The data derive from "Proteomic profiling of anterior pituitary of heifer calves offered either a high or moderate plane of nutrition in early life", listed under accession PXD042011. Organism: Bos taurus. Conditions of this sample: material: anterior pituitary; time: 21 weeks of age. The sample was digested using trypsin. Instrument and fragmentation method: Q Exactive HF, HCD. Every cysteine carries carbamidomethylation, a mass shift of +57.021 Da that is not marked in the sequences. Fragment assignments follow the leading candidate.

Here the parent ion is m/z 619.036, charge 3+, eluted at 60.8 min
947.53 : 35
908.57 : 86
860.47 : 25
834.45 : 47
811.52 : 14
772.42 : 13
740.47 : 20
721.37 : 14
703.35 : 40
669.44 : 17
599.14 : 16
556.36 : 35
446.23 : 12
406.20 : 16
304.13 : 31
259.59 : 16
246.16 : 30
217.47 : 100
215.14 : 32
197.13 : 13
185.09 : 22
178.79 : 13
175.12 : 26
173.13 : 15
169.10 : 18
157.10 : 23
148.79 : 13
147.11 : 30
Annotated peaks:
| m/z | ion |
|---|---|
| 175.12 | y1 +R |
| 556.36 | y5 |
| 669.44 | y6 +L |
| 740.47 | y7 +A |
| 811.52 | y8 +A |
| 908.57 | y9 +P |
| 721.37 | b6 |
| 834.45 | b7 +I |
| 947.53 | b8 +L |
| 703.35 | b6-H2O |
| 169.10 | int. PA |
| 197.13 | int. PV |
Rank 1: RYNSLSILPAALGKPVR
Match confidence: confident, 99%
Modified residues: none | Molecular formula: C84H143N25O22 | Calculated mass: 1854.0840 Da | Explained intensity: 47% | Bond coverage: 8 of 16 | Species: Bos taurus | Residues the ladder does not order: R1-S6, G13-V16